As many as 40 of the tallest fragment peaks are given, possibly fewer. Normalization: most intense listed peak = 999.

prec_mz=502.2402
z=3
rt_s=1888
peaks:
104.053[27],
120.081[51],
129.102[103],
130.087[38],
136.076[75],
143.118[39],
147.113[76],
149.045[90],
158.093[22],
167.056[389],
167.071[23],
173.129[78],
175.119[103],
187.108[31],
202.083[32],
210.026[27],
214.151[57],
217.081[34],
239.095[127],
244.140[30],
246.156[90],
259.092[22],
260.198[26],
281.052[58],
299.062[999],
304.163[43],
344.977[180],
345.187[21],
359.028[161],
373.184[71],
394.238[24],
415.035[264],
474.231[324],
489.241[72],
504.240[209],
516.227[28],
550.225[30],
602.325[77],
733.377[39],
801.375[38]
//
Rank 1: KEEEQQMLQDAR (0.90)
Modifications: none | Monoisotopic mass: 1503.6988 Da | Mass error: +0.0 ppm | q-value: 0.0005 | Protein: Protein phosphatase 1 regulatory subunit 12B (PPP1R12B, O60237) | Location: 189-200 | Measured neutral mass: 1503.699 Da | Order taken from the database: K1-E4, Q5-M7, Q9-D10
Fragment ions: y1 (175.119), y2 (246.156), y5 (602.325), y4 (489.241), b4 (516.227), imm M (104.053), y1-NH3 (158.093)

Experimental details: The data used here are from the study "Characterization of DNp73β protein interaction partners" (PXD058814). The sample comes from Homo sapiens. The study characterises the protein interaction partners of the p73 isoform DNp73beta. Saos-2 osteosarcoma cells were transduced with adenoviral vectors expressing DNp73beta, and co-immunoprecipitates were analysed by LC-MS/MS against control pull-downs, in two separate measurement batches. Conditions of this sample: strain: Saos-2; material: cells; genotype: adenoviral overexpression of DNp73beta; extract: co-immunoprecipitate. Digested with trypsin. Recorded with HCD fragmentation (instrument: Q Exactive HF).